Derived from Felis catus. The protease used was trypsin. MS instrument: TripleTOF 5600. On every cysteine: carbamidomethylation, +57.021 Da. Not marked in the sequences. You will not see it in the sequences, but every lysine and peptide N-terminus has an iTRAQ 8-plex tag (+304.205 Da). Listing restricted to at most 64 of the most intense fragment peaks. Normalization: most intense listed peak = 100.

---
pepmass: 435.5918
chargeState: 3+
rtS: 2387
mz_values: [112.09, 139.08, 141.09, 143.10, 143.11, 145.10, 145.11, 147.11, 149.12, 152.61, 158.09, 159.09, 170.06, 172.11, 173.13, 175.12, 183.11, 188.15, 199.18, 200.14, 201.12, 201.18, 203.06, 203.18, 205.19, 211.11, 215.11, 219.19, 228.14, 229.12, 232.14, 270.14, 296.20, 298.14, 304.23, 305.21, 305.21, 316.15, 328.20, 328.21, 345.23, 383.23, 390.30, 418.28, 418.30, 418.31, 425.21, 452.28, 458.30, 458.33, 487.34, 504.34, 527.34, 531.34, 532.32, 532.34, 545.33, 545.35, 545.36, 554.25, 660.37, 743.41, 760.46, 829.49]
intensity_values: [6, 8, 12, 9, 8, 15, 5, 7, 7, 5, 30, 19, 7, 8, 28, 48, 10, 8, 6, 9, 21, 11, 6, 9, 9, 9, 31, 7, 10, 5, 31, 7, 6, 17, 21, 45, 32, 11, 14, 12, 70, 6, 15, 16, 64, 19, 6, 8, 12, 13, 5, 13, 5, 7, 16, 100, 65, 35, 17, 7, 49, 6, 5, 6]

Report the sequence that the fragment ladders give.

The 3+ precursor at m/z 435.5918 corresponds to a neutral mass of 1303.754 Da.

y fragments, read from the C-terminus, starting with one water and one proton (19.018):
y1 175.12: +156.10 = R
y2 232.14: +57.02 = G
y3 345.23: +113.09 = L/I
y4 458.30: +113.07 = L/I
y5 545.35: +87.05 = S
y6 660.37: +115.02 = D
How far from the last y ion to MH+? 644.39 = a gap that this step does not resolve

b series, reading in from the N-terminus, initial value a proton (1.007):
b1 418.30: +417.29 = L/I with the terminal +304.21
b2 532.34: +114.04 = N
b4 760.46: +228.12 = possibly D + L/I, or E + V (order not shown)

Joining the ladders at b 532.34 and y 660.37: 113.06 = L/I

Result: LNLDSIIGR, 1303.777 Da (calculated). The masses do not tell L from I, so that choice is not read from the ladders.

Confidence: very likely, 90%
Assigned peaks: b2+ = 532.34, y3+ = 345.23, b1+ = 418.30, y6+ = 660.37, y1+ = 175.12, y5+ = 545.35, intact tag = 305.21, y2-NH3+ = 215.11, y2+ = 232.14, y1-NH3+ = 158.09, internal SI-CO = 173.13, internal SI = 201.12, internal LDS-H2O = 298.14, a1+ = 390.30, y3-NH3+ = 328.20, a2+ = 504.34, y4+ = 458.30, internal LDS = 316.15, internal SI-H2O = 183.11, b4-NH3+ = 743.41, immonium R-NH3 = 112.09, b5-H2O+ = 829.49, y5-H2O+ = 527.34, internal LD = 229.12, b4+ = 760.46